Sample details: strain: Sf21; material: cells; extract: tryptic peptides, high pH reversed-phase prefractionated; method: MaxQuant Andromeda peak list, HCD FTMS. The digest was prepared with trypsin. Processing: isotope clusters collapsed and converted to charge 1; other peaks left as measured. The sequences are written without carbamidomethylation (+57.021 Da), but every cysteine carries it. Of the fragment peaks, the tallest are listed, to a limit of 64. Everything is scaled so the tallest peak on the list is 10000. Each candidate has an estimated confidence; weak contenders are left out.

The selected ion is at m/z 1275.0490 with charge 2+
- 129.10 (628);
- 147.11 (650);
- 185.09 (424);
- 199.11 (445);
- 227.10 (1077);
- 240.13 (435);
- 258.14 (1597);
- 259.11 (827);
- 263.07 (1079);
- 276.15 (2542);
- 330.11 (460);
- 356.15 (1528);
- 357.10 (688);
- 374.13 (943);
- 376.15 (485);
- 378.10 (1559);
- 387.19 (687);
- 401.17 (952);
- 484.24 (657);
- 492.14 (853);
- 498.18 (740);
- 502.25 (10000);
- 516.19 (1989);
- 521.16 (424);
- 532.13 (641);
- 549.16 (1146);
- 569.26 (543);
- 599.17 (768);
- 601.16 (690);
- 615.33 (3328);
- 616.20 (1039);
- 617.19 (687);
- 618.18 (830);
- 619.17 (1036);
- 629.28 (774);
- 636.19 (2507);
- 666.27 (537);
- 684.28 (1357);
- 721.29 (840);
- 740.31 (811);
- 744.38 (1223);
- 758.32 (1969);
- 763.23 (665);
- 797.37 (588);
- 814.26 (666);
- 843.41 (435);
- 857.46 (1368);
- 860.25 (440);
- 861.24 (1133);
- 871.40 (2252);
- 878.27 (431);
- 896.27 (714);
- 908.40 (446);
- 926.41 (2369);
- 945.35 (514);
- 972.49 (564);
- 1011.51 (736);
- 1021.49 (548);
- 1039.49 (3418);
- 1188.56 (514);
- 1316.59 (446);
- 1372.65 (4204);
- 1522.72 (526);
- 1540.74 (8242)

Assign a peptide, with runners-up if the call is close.
1. EMSGNDM[Oxidation]DIPAPSSEDLELPEEK, probability 99%

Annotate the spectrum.
y1-H2O at 129.10, y1 at 147.11, int. PS at 185.09, int. PE-CO at 199.11, int. PE at 227.10, y2-H2O at 258.14, int. SGN at 259.11, int. DM[Oxidation] at 263.07, y2 at 276.15, b3-H2O at 330.11, int. PEE at 356.15, int. M[Oxidation]DI at 376.15, int. DM[Oxidation]D at 378.10, y3-H2O at 387.19, int. PSSE at 401.17, y4-H2O at 484.24, int. NDM[Oxidation]D at 492.14, y4 at 502.25, int. PSSED at 516.19, int. PAPSSE at 569.26, y5 at 615.33, b6-H2O at 616.20, b6-NH3 at 617.19, int. PSSEDL at 629.28, y6 at 744.38, b7-H2O at 763.23, y7 at 857.46, b8-H2O at 878.27, b8 at 896.27, y8 at 972.49, y10 at 1188.56, y12 at 1372.65, y14-H2O at 1522.72, y14 at 1540.74

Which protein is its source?
A-kinase anchor protein 200 (LOC118265337, A0A9R0CZ00, Spodoptera frugiperda), residues 423 to 445 (not unique: other genes encoding it, 1).

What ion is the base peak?
Ion y4 is the peak at m/z 502.25: the last 4 residues (PEEK), charge 1+.

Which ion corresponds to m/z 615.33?
The ion observed at m/z 615.33 is y5. It represents the last 5 residues (LPEEK), charge 1+.